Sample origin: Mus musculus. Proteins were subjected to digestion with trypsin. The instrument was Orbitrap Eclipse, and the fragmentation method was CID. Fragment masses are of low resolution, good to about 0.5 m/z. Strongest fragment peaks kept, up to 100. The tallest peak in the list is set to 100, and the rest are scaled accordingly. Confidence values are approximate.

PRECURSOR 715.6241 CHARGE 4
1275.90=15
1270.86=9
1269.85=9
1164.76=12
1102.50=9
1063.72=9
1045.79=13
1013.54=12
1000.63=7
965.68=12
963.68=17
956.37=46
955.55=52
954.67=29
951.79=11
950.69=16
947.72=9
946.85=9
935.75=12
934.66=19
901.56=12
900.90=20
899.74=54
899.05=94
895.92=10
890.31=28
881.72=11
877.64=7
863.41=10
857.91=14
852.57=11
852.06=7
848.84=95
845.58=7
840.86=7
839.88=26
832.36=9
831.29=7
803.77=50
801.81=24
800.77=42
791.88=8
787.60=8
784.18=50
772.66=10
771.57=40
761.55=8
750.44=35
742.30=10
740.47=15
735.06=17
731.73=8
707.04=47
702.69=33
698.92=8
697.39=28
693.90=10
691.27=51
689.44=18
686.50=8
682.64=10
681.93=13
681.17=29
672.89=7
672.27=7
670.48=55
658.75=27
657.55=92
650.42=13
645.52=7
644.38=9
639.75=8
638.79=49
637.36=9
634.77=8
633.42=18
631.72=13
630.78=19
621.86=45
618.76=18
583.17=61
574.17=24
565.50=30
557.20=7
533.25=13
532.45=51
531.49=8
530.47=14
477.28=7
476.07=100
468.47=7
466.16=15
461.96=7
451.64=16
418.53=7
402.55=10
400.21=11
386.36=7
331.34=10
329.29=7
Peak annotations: b(13)^2 or y(15)^2 = 848.84 | y(16)^2 or b(14)^2 = 899.05 | y(6) = 657.55 | y(10)^2 or b(8)^2 = 583.17 | y(17)^2 = 955.55 | y(9)^2 or b(7)^2 = 532.45 | y(14)^2 = 784.18 | b(5) = 803.77 | y(7) = 771.57 | y(6) M+1 = 658.75 | y(8) = 934.66 | b(4) = 689.44 | b(15)^2 = 963.68 | b(6) = 950.69 | b(9)-18 = 1275.90 | y(13)^2 = 740.47 | y(10) or b(8) = 1164.76 | y(8) M+1 = 935.75 | b(6) M+1 = 951.79 | y(7) M+1 = 772.66 | y(3) = 331.34 | y(9) or b(7) = 1063.72 | b(17)^2 = 1102.50 | y(7)^2 = 386.36 | y(6)^2 = 329.29
Peptide candidates:
  (tmtpro)-TVLANFLTESSDITEYNPTQGVR (99%)
Modifications: a TMTpro tag on the N-terminus | Chemical formula: C119[13C]7H200N30[15N]2O43 | Precursor mass error: +1.8 ppm | Share of listed intensity explained: 37% | Bond coverage: 9 of 22 | Source protein: Intraflagellar transport protein 22 homolog (Ift22, Q9DAI2) | Protein's organism: Mus musculus | Order not shown by the fragments: T1-A4, L7-E9, S11-E15, P18-Q20, G21-R23